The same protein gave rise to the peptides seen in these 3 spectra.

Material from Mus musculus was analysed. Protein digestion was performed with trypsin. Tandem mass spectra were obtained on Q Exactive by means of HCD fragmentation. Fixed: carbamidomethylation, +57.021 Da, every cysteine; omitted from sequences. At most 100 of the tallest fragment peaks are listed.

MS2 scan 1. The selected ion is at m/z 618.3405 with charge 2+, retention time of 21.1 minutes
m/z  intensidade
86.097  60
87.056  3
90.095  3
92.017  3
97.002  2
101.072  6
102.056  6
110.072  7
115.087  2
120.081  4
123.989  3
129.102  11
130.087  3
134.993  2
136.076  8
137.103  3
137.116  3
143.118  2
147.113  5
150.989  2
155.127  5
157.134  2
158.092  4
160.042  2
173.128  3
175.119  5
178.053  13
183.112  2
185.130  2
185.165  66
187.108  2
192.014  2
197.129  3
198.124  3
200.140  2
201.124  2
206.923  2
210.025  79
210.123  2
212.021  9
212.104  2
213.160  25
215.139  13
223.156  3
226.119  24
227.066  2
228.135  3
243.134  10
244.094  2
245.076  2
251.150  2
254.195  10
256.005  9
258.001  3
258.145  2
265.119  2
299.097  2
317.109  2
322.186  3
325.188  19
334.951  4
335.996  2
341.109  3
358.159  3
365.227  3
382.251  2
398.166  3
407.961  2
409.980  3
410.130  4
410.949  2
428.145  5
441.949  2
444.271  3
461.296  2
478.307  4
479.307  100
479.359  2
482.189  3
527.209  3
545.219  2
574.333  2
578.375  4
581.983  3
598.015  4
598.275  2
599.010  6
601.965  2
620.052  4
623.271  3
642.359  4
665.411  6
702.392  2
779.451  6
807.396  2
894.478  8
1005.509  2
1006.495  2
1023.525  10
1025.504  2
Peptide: VLEDNSVPQVK(+8)
Reliability: confident
Also possible: none
Ions assigned: [(86.097, "immonium L/I"), (87.056, "immonium N"), (101.072, "immonium Q"), (102.056, "immonium E"), (137.116, "y_1-H2O"), (155.127, "y_1"), (185.165, "a_2"), (187.108, "internal SV"), (197.129, "internal VP"), (198.124, "internal PQ-CO"), (200.140, "internal QV-CO"), (213.160, "b_2"), (215.139, "internal LE-CO"), (226.119, "internal PQ"), (227.066, "internal ED-H2O"), (228.135, "internal QV"), (243.134, "internal LE"), (245.076, "internal ED"), (254.195, "y_2"), (299.097, "internal DNS-H2O"), (317.109, "internal DNS"), (325.188, "internal VPQ"), (358.159, "internal LED"), (365.227, "y_3-NH3"), (382.251, "y_3"), (461.296, "y_4-H2O"), (479.307, "y_4"), (578.375, "y_5"), (665.411, "y_6"), (779.451, "y_7"), (894.478, "y_8"), (1005.509, "y_9-H2O"), (1006.495, "y_9-NH3"), (1023.525, "y_9")]

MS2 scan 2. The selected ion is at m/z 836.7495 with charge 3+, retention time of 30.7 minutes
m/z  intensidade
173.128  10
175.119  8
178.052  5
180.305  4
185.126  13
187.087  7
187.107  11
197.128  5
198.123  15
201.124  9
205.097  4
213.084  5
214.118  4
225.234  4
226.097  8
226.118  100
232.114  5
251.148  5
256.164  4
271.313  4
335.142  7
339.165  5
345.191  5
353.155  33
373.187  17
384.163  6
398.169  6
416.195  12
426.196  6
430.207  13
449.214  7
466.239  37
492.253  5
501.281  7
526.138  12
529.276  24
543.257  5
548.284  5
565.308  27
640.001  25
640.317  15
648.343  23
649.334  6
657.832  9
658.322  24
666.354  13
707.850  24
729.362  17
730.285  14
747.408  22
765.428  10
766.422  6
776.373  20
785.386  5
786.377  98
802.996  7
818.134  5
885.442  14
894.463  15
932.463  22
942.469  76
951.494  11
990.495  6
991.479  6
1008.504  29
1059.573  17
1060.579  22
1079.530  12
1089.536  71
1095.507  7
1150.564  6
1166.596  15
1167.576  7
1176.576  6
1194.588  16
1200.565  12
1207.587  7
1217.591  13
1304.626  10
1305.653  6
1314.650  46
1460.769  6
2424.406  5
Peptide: TNHLVTVEGGWPQFGVGAEICAR(+10)
Reliability: confident
Also possible: none
Ions assigned: [(173.128, "internal VT-CO"), (185.126, "y_1"), (198.123, "internal PQ-CO"), (201.124, "internal VT"), (205.097, "internal FG"), (214.118, "internal GVG"), (226.118, "internal PQ"), (251.148, "internal HL"), (256.164, "y_2"), (335.142, "b_3-H2O"), (353.155, "b_3"), (373.187, "internal PQF"), (416.195, "y_3"), (430.207, "internal PQFG"), (449.214, "b_4-NH3"), (466.239, "b_4"), (529.276, "y_4"), (548.284, "b_5-NH3"), (565.308, "b_5"), (640.317, "y_5-H2O"), (648.343, "b_6-H2O"), (649.334, "b_6-NH3"), (657.832, "y_12 2+"), (658.322, "y_5"), (666.354, "b_6"), (729.362, "y_6"), (747.408, "b_7-H2O"), (765.428, "b_7"), (786.377, "y_7"), (885.442, "y_8"), (894.463, "b_8"), (942.469, "y_9"), (951.494, "b_9"), (990.495, "b_19 2+"), (991.479, "b_10-NH3"), (1008.504, "b_10"), (1089.536, "y_10"), (1166.596, "a_11"), (1176.576, "b_11-H2O"), (1194.588, "b_11"), (1200.565, "y_11-NH3"), (1217.591, "y_11"), (1314.650, "y_12")]

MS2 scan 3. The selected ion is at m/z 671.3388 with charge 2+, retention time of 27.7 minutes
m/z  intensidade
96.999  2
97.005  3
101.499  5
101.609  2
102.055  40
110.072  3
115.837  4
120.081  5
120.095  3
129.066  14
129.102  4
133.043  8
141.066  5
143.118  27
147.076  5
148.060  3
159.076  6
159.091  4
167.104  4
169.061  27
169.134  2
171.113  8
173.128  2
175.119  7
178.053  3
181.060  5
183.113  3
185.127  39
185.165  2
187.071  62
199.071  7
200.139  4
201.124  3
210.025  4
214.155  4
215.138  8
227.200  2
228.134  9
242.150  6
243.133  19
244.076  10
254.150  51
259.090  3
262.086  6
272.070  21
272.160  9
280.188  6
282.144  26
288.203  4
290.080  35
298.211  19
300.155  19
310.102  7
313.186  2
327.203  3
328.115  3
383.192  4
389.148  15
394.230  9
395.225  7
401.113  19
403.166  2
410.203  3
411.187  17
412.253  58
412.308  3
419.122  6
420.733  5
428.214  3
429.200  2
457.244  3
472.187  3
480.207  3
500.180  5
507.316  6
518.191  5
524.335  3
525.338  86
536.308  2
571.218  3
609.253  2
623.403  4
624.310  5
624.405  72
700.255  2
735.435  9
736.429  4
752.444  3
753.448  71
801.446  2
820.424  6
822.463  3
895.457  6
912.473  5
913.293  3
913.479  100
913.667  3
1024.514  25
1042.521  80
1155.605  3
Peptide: EGIECEVINLR(+10)
Reliability: confident
Also possible: none
Ions assigned: [(102.055, "a_1"), (133.043, "immonium C(cam)"), (143.118, "internal GI-CO"), (159.076, "a_2"), (169.061, "b_2-H2O"), (171.113, "internal GI"), (185.127, "y_1"), (187.071, "b_2"), (200.139, "internal IN-CO"), (215.138, "internal IE-CO"), (228.134, "internal IN"), (243.133, "internal IE"), (262.086, "internal EC-CO"), (272.070, "internal EC-H2O"), (272.160, "a_3"), (282.144, "b_3-H2O"), (290.080, "internal EC"), (298.211, "y_2"), (300.155, "b_3"), (327.203, "internal VIN"), (389.148, "internal CEV"), (395.225, "y_3-NH3"), (401.113, "internal ECE-H2O"), (403.166, "internal IEC"), (411.187, "b_4-H2O"), (412.253, "y_3"), (419.122, "internal ECE"), (429.200, "b_4"), (457.244, "y_7 2+"), (518.191, "internal ECEV"), (525.338, "y_4"), (571.218, "b_5-H2O"), (624.405, "y_5"), (700.255, "b_6-H2O"), (735.435, "y_6-H2O"), (736.429, "y_6-NH3"), (753.448, "y_6"), (913.479, "y_7"), (1024.514, "y_8-H2O"), (1042.521, "y_8"), (1155.605, "y_9")]

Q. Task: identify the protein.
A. Pyruvate dehydrogenase E1 component subunit beta, mitochondrial (Pdhb, Q9D051).

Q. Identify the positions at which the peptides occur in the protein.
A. EGIECEVINLR (259-269), TNHLVTVEGGWPQFGVGAEICAR (286-308), VLEDNSVPQVK (337-347).

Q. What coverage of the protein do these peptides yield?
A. 45 of 359 residues covered (13%).